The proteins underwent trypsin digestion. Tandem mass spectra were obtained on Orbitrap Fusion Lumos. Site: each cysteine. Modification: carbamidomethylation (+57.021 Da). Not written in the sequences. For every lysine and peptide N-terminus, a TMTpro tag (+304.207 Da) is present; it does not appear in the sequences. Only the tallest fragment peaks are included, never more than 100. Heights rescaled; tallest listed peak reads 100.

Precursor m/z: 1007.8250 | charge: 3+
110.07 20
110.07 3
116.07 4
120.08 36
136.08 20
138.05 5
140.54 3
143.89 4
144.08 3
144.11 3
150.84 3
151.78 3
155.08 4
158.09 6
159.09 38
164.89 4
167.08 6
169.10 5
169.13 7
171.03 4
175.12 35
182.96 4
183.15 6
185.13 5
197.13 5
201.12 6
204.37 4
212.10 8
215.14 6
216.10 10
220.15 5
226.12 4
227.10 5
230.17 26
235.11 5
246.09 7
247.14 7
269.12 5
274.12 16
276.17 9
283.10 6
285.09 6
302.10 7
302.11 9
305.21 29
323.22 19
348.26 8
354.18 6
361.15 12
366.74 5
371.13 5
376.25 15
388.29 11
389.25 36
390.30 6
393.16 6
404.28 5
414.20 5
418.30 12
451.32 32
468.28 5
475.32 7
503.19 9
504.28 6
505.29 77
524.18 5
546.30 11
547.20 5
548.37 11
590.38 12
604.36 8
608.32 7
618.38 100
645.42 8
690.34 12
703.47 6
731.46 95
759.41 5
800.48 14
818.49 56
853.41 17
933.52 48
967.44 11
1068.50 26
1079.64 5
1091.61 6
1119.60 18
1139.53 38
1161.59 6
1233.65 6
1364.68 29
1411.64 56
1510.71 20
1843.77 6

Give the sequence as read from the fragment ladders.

Given a precursor m/z of 1007.8250 and a charge of 3+, the neutral mass equals 3020.453 Da.

y-ion ladder, read starting at the C-terminus, from H2O plus a proton (19.018):
y1 175.12: +156.10 = R
y2 276.17: +101.05 = T
y3 389.25: +113.08 = L/I
y4 504.28: +115.03 = D
y? 690.34: +186.06 = possibly W, or A + D, or E + G (order not shown)
y? 853.41: +163.07 = Y
y? 967.44: +114.03 = N
y? 1068.50: +101.06 = T
y? 1139.53: +71.03 = A
y? 1411.64: +272.11 = an unread stretch
y? 1510.71: +99.07 = V
Last y ion to MH+: 1510.75 = an unread stretch

With a proton (1.007) as the starting point, the b ladder from the N-terminus reads:
b1 376.25: +375.24 = A with the terminal +304.21
b2 505.29: +129.04 = E
b3 618.38: +113.09 = L/I
b4 731.46: +113.08 = L/I
b5 818.49: +87.03 = S
b6 933.52: +115.03 = a gap consistent with D
b7 1119.60: +186.08 = W
b8 1233.65: +114.05 = N
b9 1364.68: +131.03 = M

Joining the ladders at b 1364.68 and y 1510.71: 147.08 = F

Putting the steps together: AELLS[115.03]WNMFV[272.11]ATNY[186.06]DLTR. This is not a full sequence. I and L are not distinguished.

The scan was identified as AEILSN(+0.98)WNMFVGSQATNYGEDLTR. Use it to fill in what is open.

115.03 = N(+0.98) (calculated 115.027)
272.11 = GSQ (calculated 272.112)
186.06 = GE (calculated 186.064)
Peptide mass: 3020.451 Da (calculated).

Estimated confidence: 99%
Peak annotations: {"y1": 175.12, "y2": 276.17, "y3": 389.25, "y4": 504.28, "y6": 690.34, "y7": 853.41, "y8": 967.44, "y9": 1068.50, "y10": 1139.53, "y13": 1411.64, "y14": 1510.71, "b1": 376.25, "b2": 505.29, "b3": 618.38, "b4": 731.46, "b5": 818.49, "b6": 933.52, "b7": 1119.60, "b8": 1233.65, "b9": 1364.68, "y1-17": 158.09, "b5-18": 800.48, "a1": 348.26, "a3": 590.38, "a4": 703.47, "a7": 1091.61, "int LT-18": 197.13, "int LS": 201.12, "int LT": 215.14, "int SQ": 216.10, "int NM": 246.09, "int FV": 247.14, "int N(+0.98)W-28": 274.12, "int GED": 302.10, "int N(+0.98)W": 302.11, "int NMF": 393.16, "int SN(+0.98)WN": 503.19, "int N(+0.98)WNM": 547.20, "Imm-F": 120.08, "Imm-Y": 136.08, "Imm-W": 159.09, "tag ion": 305.21}